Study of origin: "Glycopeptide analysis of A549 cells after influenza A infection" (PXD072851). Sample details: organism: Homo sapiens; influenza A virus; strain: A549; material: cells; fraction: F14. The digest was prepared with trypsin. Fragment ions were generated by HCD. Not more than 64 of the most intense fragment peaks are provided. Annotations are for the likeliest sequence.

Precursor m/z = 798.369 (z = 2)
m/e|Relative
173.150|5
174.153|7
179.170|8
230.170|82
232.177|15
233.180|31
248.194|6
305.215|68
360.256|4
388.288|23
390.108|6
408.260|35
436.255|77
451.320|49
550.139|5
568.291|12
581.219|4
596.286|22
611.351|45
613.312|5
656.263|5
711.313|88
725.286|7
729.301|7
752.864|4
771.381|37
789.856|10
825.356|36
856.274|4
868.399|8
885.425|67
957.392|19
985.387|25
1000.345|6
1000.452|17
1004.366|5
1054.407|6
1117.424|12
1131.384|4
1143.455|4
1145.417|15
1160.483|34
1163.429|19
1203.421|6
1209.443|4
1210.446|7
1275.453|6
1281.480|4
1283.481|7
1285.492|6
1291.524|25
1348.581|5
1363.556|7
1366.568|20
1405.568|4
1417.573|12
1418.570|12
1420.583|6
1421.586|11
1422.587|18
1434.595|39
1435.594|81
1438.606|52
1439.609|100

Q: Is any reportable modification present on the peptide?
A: Yes, the peptide has a TMTpro tag on the N-terminus, carbamidomethylation on C2, carbamidomethylation on C5, carbamidomethylation on C6 and a TMTpro tag on K7.

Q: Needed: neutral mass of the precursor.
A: Neutral mass = 2 × (m/z − 1.00728) = 1594.723 Da.

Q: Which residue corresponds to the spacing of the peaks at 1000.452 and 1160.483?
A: gap=160.031; residue=cysteine (C) with carbamidomethylation; residue mass=160.031

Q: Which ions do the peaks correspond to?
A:
711.313,b3+
436.255,b1+
305.215,intact tag
885.425,y4+
451.320,y1+
611.351,y2+
771.381,y3+
825.356,b4+
408.260,a1+
1160.483,y6+
985.387,b5+
596.286,b2+
957.392,a5+
1000.452,y5+
1145.417,b6+
1117.424,a6+
568.291,a2+
789.856,p-NH3++
868.399,y4-NH3+
390.108,C[Carbamidomethyl]DN internal
550.139,C[Carbamidomethyl]DNC[Carbamidomethyl] internal
1143.455,y6-NH3+

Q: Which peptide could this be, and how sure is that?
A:
1. [TMTpro]-MC[Carbamidomethyl]DNC[Carbamidomethyl]C[Carbamidomethyl]K[TMTpro] [0.99]

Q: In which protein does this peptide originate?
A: ATP-dependent DNA helicase Q1 (RECQL, P46063, Homo sapiens), residues 474 to 480.

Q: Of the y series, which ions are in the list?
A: y1, y2, y3, y4, y5 and y6.

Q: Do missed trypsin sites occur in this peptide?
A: None were missed.